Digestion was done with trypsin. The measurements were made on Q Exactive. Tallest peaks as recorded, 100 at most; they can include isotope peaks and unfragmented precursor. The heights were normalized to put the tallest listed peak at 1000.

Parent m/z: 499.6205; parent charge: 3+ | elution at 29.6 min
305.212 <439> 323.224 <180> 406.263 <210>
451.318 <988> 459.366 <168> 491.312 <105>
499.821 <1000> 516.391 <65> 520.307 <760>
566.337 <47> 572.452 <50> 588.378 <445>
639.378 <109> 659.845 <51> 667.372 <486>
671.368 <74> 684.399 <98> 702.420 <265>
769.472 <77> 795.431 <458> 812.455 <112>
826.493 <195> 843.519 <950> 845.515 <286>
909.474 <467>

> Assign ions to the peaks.
y1 +K[TMTpro] at 451.318, y2 +H at 588.378, y3 +N at 702.420, b1 +[TMTpro]-T at 406.263, b2 +N at 520.307, b3 +F at 667.372, b4 +Q at 795.431, b5 +N at 909.474, a3 at 639.378, cleaved tag at 305.212

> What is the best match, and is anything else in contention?
[TMTpro]-TNFQNHK[TMTpro]
ID confidence: 99%
Could also be: none

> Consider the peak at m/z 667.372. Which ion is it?
m/z 667.372 represents b3, namely the first 3 residues (TNF), charge 1+.

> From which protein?
Rho-associated protein kinase 1 (ROCK1, Q13464), residues 1221 to 1227.

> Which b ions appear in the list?
b1, b2, b3, b4 and b5.